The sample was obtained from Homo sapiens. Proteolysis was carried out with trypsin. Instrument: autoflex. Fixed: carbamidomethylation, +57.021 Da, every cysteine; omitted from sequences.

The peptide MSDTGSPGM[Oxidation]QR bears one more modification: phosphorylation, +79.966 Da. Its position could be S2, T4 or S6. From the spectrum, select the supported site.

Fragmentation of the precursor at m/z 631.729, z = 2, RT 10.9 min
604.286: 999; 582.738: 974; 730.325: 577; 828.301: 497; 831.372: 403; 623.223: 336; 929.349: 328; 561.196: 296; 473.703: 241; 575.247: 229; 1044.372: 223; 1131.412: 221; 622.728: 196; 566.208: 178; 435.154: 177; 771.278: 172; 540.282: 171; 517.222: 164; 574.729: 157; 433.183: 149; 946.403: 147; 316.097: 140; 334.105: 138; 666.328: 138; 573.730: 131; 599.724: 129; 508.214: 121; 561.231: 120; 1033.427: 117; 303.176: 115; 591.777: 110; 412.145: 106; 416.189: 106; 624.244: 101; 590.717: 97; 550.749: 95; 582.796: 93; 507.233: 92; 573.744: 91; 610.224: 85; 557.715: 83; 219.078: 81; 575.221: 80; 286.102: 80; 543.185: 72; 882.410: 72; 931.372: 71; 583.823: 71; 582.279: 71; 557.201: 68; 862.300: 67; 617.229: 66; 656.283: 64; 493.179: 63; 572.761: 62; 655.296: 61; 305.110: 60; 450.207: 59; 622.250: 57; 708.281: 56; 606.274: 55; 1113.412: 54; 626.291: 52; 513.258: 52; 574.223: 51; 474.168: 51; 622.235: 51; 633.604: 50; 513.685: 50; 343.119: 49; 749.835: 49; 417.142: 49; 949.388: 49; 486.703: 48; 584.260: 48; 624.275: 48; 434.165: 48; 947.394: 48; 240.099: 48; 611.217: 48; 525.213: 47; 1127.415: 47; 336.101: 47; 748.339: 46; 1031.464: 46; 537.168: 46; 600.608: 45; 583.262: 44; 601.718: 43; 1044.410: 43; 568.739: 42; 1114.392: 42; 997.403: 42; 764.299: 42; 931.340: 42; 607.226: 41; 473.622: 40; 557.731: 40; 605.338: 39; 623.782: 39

It is S6, and not T4, that fits b4 at 435.154, y6 at 771.278 and y7 at 828.301. The fragment evidence, y7 at 828.301, y8 at 929.349 and y9 at 1044.372, agrees with S6 but not with S2. Modified at S6: MSDTGS[Phospho]PGM[Oxidation]QR.

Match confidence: 0.99
Labelled peaks: 604.286 y5 | 582.738 parent-H3PO4²⁺ | 730.325 y7-H3PO4 | 828.301 y7 | 831.372 y8-H3PO4 | 623.223 parent-NH3²⁺ | 929.349 y8 | 561.196 b6-H3PO4 | 473.703 y9-H3PO4²⁺ | 1044.372 y9 | 1131.412 y10 | 622.728 parent-H2O²⁺ | 566.208 y10²⁺ | 435.154 b4 | 771.278 y6 | 540.282 y5-CH4SO | 517.222 y10-H3PO4²⁺ | 433.183 y3-NH3 | 946.403 y9-H3PO4 | 316.097 b3-H2O | 334.105 b3 | 599.724 parent-CH4SO²⁺ | 1033.427 y10-H3PO4 | 303.176 y2 | 416.189 y8-H3PO4²⁺ | 507.233 y4 | 219.078 b2 | 557.201 y10-H2O²⁺ | 862.300 b9-H3PO4 | 450.207 y3 | 1113.412 y10-H2O | 474.168 b5-H2O | 513.685 y9-H2O²⁺ | 417.142 b4-H2O | 1114.392 y10-NH3 | 764.299 y7-CH4SO